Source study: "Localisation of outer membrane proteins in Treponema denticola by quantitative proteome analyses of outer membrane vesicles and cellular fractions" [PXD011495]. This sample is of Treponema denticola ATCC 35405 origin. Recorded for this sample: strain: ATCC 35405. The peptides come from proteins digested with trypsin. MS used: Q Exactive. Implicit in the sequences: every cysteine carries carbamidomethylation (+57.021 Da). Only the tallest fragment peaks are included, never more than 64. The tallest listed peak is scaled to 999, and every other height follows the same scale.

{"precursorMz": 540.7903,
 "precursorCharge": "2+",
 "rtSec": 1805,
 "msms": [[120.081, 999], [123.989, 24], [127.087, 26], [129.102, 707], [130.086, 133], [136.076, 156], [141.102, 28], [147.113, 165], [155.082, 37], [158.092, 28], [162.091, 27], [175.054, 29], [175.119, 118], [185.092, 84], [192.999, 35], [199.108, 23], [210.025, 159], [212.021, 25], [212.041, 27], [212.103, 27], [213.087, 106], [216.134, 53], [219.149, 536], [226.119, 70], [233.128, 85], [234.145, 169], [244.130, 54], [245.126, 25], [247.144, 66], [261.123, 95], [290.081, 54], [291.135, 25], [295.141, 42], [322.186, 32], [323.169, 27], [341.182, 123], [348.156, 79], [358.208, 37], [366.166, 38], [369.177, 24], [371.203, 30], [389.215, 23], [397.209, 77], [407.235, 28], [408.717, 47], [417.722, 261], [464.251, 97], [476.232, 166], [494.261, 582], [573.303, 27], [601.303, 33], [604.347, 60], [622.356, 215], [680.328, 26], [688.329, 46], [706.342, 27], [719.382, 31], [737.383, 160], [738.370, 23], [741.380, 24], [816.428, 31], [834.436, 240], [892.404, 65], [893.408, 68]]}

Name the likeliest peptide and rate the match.
VFPDKPYSK (99%)

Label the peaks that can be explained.
147.113,y1
234.145,y2
397.209,y3
494.261,y4
622.356,y5
737.383,y6
834.436,y7
417.722,y7^2
247.144,b2
129.102,y1-H2O
130.086,y1-NH3
216.134,y2-H2O
604.347,y5-H2O
816.428,y7-H2O
408.717,y7-H2O^2
219.149,a2
185.092,internal-PD-CO
213.087,internal-PD
233.128,internal-PY-CO
244.130,internal-DK
261.123,internal-PY
341.182,internal-PDK
348.156,internal-PYS
389.215,internal-KPY
601.303,internal-PDKPY
688.329,internal-PDKPYS
120.081,immonium F
136.076,immonium Y

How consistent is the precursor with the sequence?
From the calculated m/z, 540.7898, an error of +0.8 ppm follows.

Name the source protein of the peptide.
Large ribosomal subunit protein uL16 (rplP, Q73PM5), residues 69 to 77.

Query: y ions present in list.
y1, y2, y3, y4, y5, y6 and y7.

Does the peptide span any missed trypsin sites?
No missed cleavages.